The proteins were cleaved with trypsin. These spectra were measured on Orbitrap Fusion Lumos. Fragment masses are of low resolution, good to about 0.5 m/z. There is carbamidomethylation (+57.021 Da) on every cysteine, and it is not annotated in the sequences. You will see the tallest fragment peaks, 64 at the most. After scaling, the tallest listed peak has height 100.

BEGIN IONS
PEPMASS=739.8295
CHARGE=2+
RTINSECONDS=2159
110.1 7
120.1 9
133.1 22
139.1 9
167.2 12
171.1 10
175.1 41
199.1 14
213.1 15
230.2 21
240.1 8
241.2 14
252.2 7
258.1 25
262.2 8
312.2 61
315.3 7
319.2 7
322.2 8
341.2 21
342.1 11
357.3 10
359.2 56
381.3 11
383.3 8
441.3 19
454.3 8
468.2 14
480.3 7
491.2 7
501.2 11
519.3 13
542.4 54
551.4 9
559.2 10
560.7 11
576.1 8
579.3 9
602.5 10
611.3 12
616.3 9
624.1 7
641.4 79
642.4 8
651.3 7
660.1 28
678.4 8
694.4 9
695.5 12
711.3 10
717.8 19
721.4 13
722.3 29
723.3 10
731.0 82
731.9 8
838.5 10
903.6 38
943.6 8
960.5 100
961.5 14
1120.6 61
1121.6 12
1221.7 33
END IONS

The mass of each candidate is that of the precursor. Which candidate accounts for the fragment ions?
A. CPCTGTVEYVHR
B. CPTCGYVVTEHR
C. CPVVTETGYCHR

Chosen: B (CPTCGYVVTEHR). Matched ions (b and y): 11 for A, 18 for B and 7 for C.

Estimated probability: 99%
Ion assignments: {"H immonium": 110.1, "a1": 133.1, "y1": 175.1, "a2": 230.2, "b2-H2O": 240.1, "b2": 258.1, "y2": 312.2, "b3-H2O": 341.2, "b3": 359.2, "y3": 441.3, "a4": 491.2, "b4-H2O": 501.2, "b4": 519.3, "y4": 542.4, "b5-NH3": 559.2, "y9²⁺": 560.7, "b5": 576.1, "y10-H2O²⁺": 602.5, "y10²⁺": 611.3, "y5": 641.4, "y5 iso1": 642.4, "y11²⁺": 660.1, "a6": 711.3, "p-H2O²⁺": 731.0, "b7": 838.5, "y7": 903.6, "y8-NH3": 943.6, "y8": 960.5, "y8 iso1": 961.5, "y9": 1120.6, "y9 iso1": 1121.6, "y10": 1221.7}